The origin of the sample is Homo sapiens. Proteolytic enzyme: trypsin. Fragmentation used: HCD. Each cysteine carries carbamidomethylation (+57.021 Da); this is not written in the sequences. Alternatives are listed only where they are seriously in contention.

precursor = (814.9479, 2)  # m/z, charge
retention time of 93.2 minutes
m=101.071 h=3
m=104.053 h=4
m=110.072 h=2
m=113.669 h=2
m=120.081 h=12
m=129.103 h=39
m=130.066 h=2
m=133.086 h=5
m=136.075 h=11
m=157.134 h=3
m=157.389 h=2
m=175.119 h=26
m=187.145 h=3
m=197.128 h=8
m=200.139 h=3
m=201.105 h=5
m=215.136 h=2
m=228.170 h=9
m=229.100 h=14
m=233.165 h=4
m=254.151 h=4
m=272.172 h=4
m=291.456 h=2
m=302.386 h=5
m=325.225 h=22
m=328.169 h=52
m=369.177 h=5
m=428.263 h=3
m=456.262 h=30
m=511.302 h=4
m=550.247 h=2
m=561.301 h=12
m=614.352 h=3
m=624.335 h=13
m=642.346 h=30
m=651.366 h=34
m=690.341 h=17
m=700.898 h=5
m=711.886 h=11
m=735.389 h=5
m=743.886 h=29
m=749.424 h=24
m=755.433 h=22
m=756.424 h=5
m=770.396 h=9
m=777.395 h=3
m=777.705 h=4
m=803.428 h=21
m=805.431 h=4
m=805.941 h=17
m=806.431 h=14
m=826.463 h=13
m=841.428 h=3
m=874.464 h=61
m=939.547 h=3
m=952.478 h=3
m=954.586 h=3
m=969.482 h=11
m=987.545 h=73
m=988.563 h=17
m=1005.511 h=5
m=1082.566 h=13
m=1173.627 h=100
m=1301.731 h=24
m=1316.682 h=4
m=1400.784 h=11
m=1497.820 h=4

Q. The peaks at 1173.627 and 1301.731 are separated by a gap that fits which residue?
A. Gap: 128.104 | Match: lysine (K) | Residue mass: 128.095

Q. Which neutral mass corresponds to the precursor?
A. 1627.881 Da. Working: subtract the proton mass 1.00728 from the m/z, then multiply by 2.

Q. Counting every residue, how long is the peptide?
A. It has 14 residues.

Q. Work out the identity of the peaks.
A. immonium M 104.053 | y1+ 175.119 | int. PV 197.128 | a2+ 201.105 | int. VK 228.170 | b2+ 229.100 | int. PVK 325.225 | b3+ 328.169 | int. KWI 428.263 | b4+ 456.262 | int. PVKW 511.302 | y5+ 561.301 | a5+ 614.352 | b5-H2O+ 624.335 | b5+ 642.346 | y11++ 651.366 | y6+ 690.341 | y12++ 700.898 | y13++ 749.424 | b6+ 755.433 | y7+ 803.428 | parent-H2O++ 805.941 | parent-NH3++ 806.431 | b7+ 826.463 | y8+ 874.464 | b8+ 939.547 | y9+ 987.545 | y10+ 1173.627 | y11+ 1301.731 | y12+ 1400.784

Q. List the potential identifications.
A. MPVKWIAIESLADR, probability 0.99

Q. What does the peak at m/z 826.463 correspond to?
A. For m/z 826.463, the assignment is b7+: the first 7 residues (MPVKWIA), charge 1+.

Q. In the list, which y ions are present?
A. y1, y5, y6, y7, y8, y9, y10, y11, y12 and y13.

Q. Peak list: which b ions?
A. b2, b3, b4, b5, b6, b7 and b8.